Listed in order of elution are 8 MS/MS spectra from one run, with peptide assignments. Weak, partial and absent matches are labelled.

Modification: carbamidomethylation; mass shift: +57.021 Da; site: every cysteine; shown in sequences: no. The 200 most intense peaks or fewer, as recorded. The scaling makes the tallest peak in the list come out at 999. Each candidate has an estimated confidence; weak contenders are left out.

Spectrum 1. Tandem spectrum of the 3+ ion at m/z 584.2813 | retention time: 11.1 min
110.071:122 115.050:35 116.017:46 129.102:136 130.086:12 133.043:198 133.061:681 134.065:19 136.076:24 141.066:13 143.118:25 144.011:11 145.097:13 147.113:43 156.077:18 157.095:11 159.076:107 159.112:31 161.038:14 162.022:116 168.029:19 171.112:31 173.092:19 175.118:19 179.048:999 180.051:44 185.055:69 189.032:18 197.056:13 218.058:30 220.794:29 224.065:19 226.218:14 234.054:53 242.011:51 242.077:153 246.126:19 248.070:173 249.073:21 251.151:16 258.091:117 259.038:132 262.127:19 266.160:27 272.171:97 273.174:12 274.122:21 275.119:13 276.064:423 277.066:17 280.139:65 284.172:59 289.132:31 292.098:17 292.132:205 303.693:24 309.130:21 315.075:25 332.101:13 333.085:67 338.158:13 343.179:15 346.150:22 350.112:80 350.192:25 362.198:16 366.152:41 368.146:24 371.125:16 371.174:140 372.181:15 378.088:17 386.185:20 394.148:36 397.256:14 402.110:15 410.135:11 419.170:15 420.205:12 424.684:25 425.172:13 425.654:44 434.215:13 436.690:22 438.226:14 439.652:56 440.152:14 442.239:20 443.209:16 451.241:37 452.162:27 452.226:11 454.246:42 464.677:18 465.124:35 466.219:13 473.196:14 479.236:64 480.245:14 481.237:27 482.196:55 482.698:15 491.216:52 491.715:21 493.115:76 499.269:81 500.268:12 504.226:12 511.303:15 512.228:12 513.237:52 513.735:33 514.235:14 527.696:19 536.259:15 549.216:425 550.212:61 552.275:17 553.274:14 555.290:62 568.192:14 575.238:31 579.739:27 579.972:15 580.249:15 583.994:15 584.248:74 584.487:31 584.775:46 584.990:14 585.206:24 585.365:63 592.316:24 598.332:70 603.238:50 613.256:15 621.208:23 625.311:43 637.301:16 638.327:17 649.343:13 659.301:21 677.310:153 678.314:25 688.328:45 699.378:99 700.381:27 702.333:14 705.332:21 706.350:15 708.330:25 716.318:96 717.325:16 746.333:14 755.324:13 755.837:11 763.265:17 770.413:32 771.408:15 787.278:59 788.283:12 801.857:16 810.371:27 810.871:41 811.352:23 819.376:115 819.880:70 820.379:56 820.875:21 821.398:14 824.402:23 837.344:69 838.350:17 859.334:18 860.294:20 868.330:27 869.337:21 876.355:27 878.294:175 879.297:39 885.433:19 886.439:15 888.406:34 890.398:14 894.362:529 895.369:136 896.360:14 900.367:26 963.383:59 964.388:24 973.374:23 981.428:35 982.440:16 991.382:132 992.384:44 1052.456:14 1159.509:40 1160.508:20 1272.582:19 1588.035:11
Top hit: IGGNHIGGCDATSNLHK (confidence 90%)
Bond coverage: 14 of 16 | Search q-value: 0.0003 | Species: Arabidopsis thaliana | Termini: one end was not made by the enzyme
Peaks accounted for: 147.113: y1+, 284.172: y2+, 397.256: y3+, 511.303: y4+, 598.332: y5+, 699.378: y6+, 350.192: y6++, 770.413: y7+, 885.433: y8+, 1159.509: y11+, 1272.582: y12+, 705.332: y13++, 819.376: y16++, 171.112: b2+, 479.236: b5+, 592.316: b6+, 649.343: b7+, 981.428: b10+, 491.216: b10++, 1052.456: b11+, 129.102: y1-H2O+, 130.086: y1-NH3+, 266.160: y2-H2O+, 434.215: y8-H2O++, 810.371: y16-H2O++, 810.871: y16-NH3++, 143.118: a2+, 451.241: a5+, 110.071: H immonium, 133.043: C(cam) immonium, 491.715: b10++ isotope, 700.381: y6+ isotope, 819.880: y16++ isotope, 820.379: y16++ 2nd isotope, 820.875: y16++ 3rd isotope, 886.439: y8+ isotope, 1160.508: y11+ isotope

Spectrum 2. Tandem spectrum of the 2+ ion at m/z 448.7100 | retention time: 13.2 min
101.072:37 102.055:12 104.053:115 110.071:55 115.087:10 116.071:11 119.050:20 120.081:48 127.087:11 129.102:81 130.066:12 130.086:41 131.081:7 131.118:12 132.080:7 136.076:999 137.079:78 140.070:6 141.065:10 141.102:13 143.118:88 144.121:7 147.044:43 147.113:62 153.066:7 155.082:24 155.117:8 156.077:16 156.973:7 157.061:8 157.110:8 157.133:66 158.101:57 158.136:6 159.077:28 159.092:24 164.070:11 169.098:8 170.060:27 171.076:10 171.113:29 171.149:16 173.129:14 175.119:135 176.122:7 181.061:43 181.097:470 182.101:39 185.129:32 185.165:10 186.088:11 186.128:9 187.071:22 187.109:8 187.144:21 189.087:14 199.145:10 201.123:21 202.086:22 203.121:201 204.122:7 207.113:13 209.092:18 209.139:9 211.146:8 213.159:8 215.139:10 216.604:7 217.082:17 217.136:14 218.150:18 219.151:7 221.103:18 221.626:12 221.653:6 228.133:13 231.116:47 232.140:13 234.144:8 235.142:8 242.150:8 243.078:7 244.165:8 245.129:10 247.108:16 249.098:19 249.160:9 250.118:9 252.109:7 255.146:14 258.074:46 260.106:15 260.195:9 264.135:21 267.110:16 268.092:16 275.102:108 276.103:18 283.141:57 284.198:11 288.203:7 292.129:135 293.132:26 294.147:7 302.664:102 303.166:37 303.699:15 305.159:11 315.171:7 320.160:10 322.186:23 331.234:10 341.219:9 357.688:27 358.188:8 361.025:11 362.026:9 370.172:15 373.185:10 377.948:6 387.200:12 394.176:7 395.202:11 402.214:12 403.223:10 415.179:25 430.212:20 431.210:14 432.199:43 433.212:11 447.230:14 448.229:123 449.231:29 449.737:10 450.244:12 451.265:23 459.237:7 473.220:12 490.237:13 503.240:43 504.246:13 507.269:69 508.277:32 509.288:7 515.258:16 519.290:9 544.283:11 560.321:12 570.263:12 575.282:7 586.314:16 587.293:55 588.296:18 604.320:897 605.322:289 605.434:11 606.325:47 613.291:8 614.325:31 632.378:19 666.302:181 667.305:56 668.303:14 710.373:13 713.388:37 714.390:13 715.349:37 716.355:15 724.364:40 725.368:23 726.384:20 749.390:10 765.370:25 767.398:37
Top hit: MVYAPCR (confidence 70%); alternatively other (confidence 30%)
Peaks accounted for: 175.119: y1+, 432.199: y3+, 503.240: y4+, 666.302: y5+, 765.370: y6+, 231.116: b2+, 394.176: b3+, 157.110: y1-H2O+, 415.179: y3-NH3+, 203.121: a2+, 104.053: M immonium, 136.076: Y immonium, 137.079: Y immonium isotope, 176.122: y1+ isotope, 204.122: a2+ isotope, 504.246: y4+ isotope, 667.305: y5+ isotope, 668.303: y5+ 2nd isotope

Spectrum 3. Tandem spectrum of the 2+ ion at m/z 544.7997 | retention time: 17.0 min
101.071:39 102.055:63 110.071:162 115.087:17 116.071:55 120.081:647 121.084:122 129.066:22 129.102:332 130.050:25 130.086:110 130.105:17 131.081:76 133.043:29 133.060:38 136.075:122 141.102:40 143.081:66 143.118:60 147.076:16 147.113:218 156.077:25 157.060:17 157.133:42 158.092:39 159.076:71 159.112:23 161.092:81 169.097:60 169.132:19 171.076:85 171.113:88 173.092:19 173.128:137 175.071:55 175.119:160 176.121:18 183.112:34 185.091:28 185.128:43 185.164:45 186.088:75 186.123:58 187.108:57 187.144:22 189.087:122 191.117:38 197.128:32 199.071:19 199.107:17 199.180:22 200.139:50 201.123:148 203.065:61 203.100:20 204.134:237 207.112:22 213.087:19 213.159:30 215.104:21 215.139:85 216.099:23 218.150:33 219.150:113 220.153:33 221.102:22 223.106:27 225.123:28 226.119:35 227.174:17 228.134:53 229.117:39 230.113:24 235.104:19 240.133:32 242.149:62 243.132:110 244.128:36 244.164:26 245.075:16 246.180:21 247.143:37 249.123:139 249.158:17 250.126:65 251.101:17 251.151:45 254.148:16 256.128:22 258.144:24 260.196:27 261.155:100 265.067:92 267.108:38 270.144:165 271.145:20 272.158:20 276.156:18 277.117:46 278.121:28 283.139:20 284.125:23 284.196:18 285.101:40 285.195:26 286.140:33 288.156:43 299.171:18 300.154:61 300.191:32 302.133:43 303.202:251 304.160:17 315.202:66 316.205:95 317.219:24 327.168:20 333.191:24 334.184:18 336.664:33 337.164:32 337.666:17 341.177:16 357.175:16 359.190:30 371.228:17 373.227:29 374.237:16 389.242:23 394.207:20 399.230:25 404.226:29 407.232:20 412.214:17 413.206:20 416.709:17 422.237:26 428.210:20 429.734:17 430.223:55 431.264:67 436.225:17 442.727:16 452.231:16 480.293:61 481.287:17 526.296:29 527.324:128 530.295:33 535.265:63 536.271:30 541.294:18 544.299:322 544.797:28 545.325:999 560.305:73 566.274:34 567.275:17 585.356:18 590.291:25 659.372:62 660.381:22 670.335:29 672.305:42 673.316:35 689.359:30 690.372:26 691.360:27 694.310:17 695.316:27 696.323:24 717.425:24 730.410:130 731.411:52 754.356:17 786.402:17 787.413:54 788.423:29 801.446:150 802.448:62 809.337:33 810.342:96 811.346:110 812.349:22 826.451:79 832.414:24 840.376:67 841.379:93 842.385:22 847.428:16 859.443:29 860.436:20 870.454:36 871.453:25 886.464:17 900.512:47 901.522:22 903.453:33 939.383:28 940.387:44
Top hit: STIGAVEGINK (confidence 99%)
Bond coverage: 8 of 10 | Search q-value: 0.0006 | Termini: one end was not made by the enzyme
Peaks accounted for: 147.113: y1+, 261.155: y2+, 374.237: y3+, 431.264: y4+, 560.305: y5+, 659.372: y6+, 730.410: y7+, 900.512: y9+, 189.087: b2+, 359.190: b4+, 430.223: b5+, 129.102: y1-H2O+, 130.086: y1-NH3+, 244.128: y2-NH3+, 171.076: b2-H2O+, 341.177: b4-H2O+, 412.214: b5-H2O+, 161.092: a2+, 544.797: parent++, 102.055: E immonium, 130.105: y1-H2O+ isotope, 660.381: y6+ isotope, 731.411: y7+ isotope, 901.522: y9+ isotope

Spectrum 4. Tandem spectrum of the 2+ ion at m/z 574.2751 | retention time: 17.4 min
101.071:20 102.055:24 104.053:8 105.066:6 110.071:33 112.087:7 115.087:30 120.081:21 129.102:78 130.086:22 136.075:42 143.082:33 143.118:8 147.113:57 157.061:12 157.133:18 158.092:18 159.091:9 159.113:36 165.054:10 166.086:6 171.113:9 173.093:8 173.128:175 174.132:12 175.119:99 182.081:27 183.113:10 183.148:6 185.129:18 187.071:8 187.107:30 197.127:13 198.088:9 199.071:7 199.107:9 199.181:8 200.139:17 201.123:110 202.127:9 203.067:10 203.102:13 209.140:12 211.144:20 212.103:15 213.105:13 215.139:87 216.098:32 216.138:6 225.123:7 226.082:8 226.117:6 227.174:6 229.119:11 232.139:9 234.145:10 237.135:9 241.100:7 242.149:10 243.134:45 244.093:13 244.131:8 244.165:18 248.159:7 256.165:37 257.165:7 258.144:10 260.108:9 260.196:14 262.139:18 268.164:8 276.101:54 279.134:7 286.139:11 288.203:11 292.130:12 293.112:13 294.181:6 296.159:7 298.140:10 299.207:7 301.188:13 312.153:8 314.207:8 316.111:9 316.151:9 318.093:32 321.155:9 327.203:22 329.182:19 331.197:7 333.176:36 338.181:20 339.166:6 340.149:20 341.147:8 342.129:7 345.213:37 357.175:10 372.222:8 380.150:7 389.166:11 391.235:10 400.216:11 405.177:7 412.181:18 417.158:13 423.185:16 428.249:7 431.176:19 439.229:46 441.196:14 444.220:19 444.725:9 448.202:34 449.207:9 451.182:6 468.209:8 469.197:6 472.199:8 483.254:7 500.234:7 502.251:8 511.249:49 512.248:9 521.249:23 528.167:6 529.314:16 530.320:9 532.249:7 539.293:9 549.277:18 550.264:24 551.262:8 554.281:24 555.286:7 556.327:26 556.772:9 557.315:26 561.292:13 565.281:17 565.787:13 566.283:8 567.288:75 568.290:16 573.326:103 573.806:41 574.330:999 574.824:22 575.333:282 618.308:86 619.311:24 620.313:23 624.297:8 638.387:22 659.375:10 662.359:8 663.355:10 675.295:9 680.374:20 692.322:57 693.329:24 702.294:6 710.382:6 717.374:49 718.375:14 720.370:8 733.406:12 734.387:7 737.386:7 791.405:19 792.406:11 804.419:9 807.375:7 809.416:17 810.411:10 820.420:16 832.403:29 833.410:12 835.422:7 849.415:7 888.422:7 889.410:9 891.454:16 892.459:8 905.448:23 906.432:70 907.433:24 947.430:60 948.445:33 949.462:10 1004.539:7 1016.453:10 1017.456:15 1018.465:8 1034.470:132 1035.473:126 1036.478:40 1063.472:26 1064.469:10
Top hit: ISDDVGLDADK (confidence 99%)
Bond coverage: 10 of 10 | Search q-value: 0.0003 | Termini: one end was not made by the enzyme
Peaks accounted for: 147.113: y1+, 262.139: y2+, 333.176: y3+, 448.202: y4+, 561.292: y5+, 618.308: y6+, 717.374: y7+, 832.403: y8+, 947.430: y9+, 1034.470: y10+, 201.123: b2+, 316.151: b3+, 431.176: b4+, 129.102: y1-H2O+, 130.086: y1-NH3+, 244.131: y2-H2O+, 1016.453: y10-H2O+, 183.113: b2-H2O+, 298.140: b3-H2O+, 173.128: a2+, 286.139: internal GLD, 318.093: internal SDD, 357.175: internal GLDA, 417.158: internal SDDV, 174.132: a2+ isotope, 202.127: b2+ isotope, 449.207: y4+ isotope, 619.311: y6+ isotope, 718.375: y7+ isotope, 833.410: y8+ isotope, 1035.473: y10+ isotope, 1036.478: y10+ 2nd isotope

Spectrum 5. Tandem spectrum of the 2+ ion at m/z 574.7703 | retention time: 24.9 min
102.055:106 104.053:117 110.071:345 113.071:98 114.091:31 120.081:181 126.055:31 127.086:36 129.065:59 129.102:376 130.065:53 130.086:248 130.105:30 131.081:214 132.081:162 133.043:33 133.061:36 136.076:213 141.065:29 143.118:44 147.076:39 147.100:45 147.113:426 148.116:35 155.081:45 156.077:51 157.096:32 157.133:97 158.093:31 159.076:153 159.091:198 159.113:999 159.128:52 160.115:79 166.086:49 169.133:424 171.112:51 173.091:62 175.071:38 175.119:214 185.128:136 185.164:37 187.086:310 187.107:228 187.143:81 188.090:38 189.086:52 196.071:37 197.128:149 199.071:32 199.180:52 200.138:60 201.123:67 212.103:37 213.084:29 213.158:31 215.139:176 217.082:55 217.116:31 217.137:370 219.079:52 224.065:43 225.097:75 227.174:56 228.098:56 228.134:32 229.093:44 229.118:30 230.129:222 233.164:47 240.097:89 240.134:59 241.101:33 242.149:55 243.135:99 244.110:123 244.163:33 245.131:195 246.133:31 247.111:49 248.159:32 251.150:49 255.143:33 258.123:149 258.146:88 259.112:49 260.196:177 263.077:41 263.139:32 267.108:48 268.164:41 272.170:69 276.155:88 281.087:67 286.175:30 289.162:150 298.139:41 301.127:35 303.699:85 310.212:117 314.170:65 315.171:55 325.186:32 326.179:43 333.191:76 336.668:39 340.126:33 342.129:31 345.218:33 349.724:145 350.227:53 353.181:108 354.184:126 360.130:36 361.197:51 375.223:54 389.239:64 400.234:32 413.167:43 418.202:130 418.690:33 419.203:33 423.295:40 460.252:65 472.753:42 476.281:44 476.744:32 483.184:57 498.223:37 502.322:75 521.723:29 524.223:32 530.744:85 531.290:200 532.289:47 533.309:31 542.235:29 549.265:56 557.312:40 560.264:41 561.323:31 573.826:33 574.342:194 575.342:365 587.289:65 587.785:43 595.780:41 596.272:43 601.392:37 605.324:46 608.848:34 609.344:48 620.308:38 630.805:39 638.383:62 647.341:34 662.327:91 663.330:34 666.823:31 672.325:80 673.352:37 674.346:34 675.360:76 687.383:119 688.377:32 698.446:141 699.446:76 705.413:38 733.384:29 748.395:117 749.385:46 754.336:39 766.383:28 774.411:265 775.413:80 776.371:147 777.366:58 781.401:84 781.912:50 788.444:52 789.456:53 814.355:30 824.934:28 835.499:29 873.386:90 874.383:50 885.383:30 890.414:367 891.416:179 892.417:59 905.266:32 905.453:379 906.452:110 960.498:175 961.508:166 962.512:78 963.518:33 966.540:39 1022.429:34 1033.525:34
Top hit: AWNNMIENR with an M+1 precursor (confidence 98%)
Bond coverage: 7 of 8 | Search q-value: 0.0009
Peaks accounted for: 175.119: y1+, 289.162: y2+, 418.202: y3+, 531.290: y4+, 662.327: y5+, 776.371: y6+, 890.414: y7+, 258.123: b2+, 158.093: y1-NH3+, 873.386: y7-NH3+, 230.129: a2+, 102.055: E immonium, 104.053: M immonium, 159.091: W immonium, 419.203: y3+ isotope, 532.289: y4+ isotope, 663.330: y5+ isotope, 874.383: y7-NH3+ isotope, 891.416: y7+ isotope, 892.417: y7+ 2nd isotope

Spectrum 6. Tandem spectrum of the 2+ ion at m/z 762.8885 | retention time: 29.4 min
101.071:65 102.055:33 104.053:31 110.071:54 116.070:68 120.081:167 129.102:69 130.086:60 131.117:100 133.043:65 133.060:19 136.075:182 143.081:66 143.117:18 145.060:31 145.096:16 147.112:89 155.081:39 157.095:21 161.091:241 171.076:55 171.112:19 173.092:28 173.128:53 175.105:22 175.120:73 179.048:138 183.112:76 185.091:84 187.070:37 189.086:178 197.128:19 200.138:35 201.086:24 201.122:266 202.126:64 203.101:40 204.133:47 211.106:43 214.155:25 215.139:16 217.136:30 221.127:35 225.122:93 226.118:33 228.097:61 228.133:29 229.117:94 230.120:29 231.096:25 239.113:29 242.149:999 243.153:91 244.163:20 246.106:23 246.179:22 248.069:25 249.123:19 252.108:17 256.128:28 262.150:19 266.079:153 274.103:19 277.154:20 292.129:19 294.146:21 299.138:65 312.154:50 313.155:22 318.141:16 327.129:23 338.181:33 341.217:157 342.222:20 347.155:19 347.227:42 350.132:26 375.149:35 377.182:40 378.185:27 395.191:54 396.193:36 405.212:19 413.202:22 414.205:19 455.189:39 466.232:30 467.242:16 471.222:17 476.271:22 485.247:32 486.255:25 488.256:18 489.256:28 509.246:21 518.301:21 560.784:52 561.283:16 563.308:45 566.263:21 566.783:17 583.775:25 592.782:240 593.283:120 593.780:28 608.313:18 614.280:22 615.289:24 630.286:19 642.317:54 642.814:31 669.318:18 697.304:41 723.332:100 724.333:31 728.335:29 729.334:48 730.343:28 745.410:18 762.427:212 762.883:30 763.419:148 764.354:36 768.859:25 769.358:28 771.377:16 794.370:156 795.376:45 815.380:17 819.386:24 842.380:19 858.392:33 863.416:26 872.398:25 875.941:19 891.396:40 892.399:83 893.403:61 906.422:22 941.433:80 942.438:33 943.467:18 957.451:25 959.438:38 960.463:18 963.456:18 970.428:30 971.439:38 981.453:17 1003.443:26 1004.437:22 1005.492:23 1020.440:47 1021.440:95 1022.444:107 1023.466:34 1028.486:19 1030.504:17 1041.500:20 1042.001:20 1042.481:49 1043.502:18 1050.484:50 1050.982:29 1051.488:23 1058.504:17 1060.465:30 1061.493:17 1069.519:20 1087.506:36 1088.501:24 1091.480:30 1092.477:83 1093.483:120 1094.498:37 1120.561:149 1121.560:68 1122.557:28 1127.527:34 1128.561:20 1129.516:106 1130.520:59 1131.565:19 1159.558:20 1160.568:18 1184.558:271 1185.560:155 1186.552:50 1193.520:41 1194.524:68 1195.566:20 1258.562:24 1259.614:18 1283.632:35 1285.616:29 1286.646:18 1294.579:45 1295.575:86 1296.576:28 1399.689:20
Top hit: LQVPGATSYM[+15.9949]GSIGK (confidence 99%)
Bond coverage: 7 of 14 | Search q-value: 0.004 | Termini: one end was not made by the enzyme
Peaks accounted for: 147.112: y1+, 204.133: y2+, 858.392: y8+, 959.438: y9+, 1087.506: y11+, 1184.558: y12+, 592.782: y12++, 1283.632: y13+, 642.317: y13++, 242.149: b2+, 341.217: b3+, 129.102: y1-H2O+, 130.086: y1-NH3+, 377.182: y7-H2O++, 941.433: y9-H2O+, 471.222: y9-H2O++, 1120.561: y12-CH4SO+, 560.784: y12-CH4SO++, 583.775: y12-H2O++, 225.122: b2-NH3+, 214.155: a2+, 762.883: parent++, 226.118: internal PGA, 101.071: Q immonium, 104.053: M immonium, 136.075: Y immonium, 243.153: b2+ isotope, 342.222: b3+ isotope, 561.283: y12-CH4SO++ isotope, 593.283: y12++ isotope, 593.780: y12++ 2nd isotope, 642.814: y13++ isotope, 942.438: y9-H2O+ isotope, 1088.501: y11+ isotope, 1121.560: y12-CH4SO+ isotope, 1122.557: y12-CH4SO+ 2nd isotope, 1185.560: y12+ isotope

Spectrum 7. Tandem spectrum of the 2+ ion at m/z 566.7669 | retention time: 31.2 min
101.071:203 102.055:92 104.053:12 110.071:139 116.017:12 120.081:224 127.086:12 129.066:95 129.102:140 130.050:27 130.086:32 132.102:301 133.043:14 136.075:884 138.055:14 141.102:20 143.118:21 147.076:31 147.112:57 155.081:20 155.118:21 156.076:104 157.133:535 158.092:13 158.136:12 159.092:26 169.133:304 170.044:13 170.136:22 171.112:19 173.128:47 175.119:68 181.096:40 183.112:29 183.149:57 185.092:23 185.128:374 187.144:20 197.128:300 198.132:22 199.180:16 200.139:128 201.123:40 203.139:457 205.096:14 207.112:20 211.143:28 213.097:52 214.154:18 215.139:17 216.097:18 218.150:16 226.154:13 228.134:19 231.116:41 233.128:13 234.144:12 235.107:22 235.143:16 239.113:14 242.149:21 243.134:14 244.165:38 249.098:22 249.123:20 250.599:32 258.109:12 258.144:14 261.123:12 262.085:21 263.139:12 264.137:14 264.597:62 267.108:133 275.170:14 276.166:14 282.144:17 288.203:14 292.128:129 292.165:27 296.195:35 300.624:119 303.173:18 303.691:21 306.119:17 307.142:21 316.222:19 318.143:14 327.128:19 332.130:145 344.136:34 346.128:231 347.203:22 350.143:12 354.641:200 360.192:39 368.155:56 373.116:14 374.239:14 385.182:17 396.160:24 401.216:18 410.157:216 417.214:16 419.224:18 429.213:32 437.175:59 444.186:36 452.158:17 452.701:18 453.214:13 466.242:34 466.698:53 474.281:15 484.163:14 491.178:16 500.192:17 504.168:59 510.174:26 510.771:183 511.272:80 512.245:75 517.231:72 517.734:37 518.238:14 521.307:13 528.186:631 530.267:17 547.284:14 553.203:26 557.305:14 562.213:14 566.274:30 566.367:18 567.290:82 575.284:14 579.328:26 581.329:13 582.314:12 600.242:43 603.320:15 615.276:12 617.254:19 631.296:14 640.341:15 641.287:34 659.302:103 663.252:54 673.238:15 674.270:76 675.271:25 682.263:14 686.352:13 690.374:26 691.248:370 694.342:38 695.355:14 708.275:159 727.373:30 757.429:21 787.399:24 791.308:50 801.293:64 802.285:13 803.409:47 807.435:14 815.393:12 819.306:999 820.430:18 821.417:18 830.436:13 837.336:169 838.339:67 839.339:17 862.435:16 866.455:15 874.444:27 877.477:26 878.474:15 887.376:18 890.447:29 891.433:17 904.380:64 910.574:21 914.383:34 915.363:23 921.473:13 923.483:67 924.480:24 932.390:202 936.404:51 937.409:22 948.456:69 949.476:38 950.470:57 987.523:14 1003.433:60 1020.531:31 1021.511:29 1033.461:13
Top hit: VPVYGICMGH (confidence 95%)
Bond coverage: 9 of 9 | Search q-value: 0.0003 | Termini: one end was not made by the enzyme
Peaks accounted for: 156.076: y1+, 213.097: y2+, 344.136: y3+, 504.168: y4+, 617.254: y5+, 674.270: y6+, 837.336: y7+, 936.404: y8+, 1033.461: y9+, 517.231: y9++, 197.128: b2+, 296.195: b3+, 169.133: a2+, 360.192: internal PVY, 417.214: internal PVYG, 104.053: M immonium, 110.071: H immonium, 133.043: C(cam) immonium, 136.075: Y immonium, 170.136: a2+ isotope, 198.132: b2+ isotope, 517.734: y9++ isotope, 518.238: y9++ 2nd isotope, 675.271: y6+ isotope, 838.339: y7+ isotope, 839.339: y7+ 2nd isotope, 937.409: y8+ isotope

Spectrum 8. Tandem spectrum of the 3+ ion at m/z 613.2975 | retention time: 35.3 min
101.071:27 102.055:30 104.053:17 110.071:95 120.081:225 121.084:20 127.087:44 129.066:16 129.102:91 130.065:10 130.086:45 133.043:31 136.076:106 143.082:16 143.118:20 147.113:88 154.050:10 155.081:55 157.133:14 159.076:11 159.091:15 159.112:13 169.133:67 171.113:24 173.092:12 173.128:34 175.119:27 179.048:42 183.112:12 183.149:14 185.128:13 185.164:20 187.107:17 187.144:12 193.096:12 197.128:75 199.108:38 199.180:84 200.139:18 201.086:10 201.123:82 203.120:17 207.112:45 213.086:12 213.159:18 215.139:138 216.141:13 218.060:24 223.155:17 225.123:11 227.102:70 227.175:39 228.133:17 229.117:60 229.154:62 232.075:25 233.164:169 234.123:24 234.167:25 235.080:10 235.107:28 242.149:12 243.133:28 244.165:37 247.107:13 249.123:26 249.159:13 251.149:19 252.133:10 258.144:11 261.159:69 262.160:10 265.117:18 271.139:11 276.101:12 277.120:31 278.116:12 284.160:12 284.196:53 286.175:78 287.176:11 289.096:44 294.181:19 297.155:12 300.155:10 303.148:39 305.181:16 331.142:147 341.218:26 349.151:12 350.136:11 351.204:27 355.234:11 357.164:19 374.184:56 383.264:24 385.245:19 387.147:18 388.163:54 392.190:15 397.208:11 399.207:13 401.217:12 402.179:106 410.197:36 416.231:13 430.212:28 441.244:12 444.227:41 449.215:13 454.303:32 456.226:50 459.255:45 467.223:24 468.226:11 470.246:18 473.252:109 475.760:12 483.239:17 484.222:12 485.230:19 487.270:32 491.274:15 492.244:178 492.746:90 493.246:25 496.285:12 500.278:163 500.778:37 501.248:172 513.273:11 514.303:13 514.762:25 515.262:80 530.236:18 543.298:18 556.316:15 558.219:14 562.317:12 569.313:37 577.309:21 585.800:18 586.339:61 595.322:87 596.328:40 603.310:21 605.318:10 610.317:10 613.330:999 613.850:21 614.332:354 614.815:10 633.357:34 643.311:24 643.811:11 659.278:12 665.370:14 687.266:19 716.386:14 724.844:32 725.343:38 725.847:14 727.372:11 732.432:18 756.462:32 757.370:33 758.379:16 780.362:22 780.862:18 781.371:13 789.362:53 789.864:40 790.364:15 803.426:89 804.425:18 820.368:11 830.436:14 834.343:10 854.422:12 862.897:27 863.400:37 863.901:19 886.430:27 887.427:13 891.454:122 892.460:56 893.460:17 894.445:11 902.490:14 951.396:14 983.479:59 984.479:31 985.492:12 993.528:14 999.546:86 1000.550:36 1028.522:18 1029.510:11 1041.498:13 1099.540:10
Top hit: IFEYDAAHPEGSGIGFK (confidence 99%)
Bond coverage: 12 of 16 | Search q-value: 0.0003 | Termini: one end was not made by the enzyme
Peaks accounted for: 147.113: y1+, 294.181: y2+, 351.204: y3+, 665.370: y7+, 891.454: y9+, 1028.522: y10+, 514.762: y10++, 1099.540: y11+, 585.800: y12++, 643.311: y13++, 724.844: y14++, 789.362: y15++, 862.897: y16++, 261.159: b2+, 129.102: y1-H2O+, 130.086: y1-NH3+, 780.362: y15-H2O++, 233.164: a2+, 228.133: internal GIG, 258.144: internal SGI, 350.136: internal YDA, 102.055: E immonium, 110.071: H immonium, 120.081: F immonium, 136.076: Y immonium, 121.084: F immonium isotope, 234.167: a2+ isotope, 262.160: b2+ isotope, 643.811: y13++ isotope, 725.343: y14++ isotope, 725.847: y14++ 2nd isotope, 780.862: y15-H2O++ isotope, 789.864: y15++ isotope, 790.364: y15++ 2nd isotope, 863.400: y16++ isotope, 863.901: y16++ 2nd isotope, 892.460: y9+ isotope, 893.460: y9+ 2nd isotope

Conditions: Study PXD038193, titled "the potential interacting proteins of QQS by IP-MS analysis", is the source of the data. This sample is of Arabidopsis thaliana origin. Anthers at flower stages 12-15 were collected; proteins were immunoprecipitated via the FLAG or GFP tag and analysed by LC-MS/MS on an LTQ instrument. The sample: material: anthers; time: flower stage 12-15; genotype: wild type; extract: anti-FLAG immunoprecipitation. Proteins were proteolysed with trypsin. The instrument in this experiment was LTQ; ions were fragmented by HCD.